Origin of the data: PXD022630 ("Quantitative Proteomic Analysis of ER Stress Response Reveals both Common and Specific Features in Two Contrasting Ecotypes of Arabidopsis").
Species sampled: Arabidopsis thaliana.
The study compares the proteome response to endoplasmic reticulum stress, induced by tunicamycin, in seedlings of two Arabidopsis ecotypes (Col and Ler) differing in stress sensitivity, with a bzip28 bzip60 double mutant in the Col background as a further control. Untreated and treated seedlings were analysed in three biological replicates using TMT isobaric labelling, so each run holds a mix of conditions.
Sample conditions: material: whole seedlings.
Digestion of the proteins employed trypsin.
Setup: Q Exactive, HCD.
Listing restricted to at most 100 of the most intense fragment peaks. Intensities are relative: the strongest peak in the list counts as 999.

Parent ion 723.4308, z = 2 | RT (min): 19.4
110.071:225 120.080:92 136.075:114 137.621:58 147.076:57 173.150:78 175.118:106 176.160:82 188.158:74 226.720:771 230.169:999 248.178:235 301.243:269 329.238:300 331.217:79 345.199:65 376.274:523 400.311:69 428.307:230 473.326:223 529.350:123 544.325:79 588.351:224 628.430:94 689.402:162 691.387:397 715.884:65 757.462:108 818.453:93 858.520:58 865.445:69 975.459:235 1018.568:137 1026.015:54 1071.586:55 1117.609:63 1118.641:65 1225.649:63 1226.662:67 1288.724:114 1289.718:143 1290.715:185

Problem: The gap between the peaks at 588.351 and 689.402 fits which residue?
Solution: With a residue mass of 101.048, threonine (T) matches the gap of 101.051.

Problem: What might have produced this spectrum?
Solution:
  [TMT6plex]-VVTVETPDK[TMT6plex], 99%

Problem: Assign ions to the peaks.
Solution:
230.169 → intact tag
301.243 → a1
329.238 → b1
345.199 → y4²⁺
376.274 → y1
400.311 → a2
428.307 → b2
529.350 → b3
588.351 → y3
628.430 → b4
689.402 → y4
757.462 → b5
818.453 → y5
858.520 → b6
1018.568 → y7
1117.609 → y8

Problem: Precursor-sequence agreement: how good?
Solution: Theoretical m/z 723.4344; mass error -5.0 ppm.

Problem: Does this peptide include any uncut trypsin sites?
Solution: No site was missed.